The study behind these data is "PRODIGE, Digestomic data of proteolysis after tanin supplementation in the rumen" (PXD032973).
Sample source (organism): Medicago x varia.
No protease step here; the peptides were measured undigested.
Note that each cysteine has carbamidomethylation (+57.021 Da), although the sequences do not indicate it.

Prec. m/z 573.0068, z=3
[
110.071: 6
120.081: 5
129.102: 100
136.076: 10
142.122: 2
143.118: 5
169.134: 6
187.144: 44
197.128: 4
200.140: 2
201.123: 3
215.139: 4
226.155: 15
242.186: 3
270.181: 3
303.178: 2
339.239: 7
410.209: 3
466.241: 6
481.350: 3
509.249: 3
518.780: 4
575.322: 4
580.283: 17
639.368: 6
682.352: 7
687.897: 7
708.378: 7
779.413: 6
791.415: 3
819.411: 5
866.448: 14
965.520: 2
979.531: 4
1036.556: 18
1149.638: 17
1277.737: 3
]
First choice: TIKPKLGLSAKNYGRA (99%)
Modifications: none | Elemental formula: C77H133N23O21 | Cleavages seen: 12 of 15 | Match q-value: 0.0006 | Order not shown by the fragments: T1-I2, G14-A16
Ion assignments: 303.178 -> y3, 466.241 -> y4, 580.283 -> y5, 708.378 -> y6, 779.413 -> y7, 866.448 -> y8, 979.531 -> y9, 1036.556 -> y10, 518.780 -> y10^2, 1149.638 -> y11, 575.322 -> y11^2, 1277.737 -> y12, 639.368 -> y12^2, 687.897 -> y13^2, 215.139 -> b2, 197.128 -> b2-18, 187.144 -> a2, 200.140 -> int(AK), 201.123 -> int(LS), 226.155 -> int(KP), 242.186 -> int(IK), 339.239 -> int(IKP), 136.076 -> immonium Y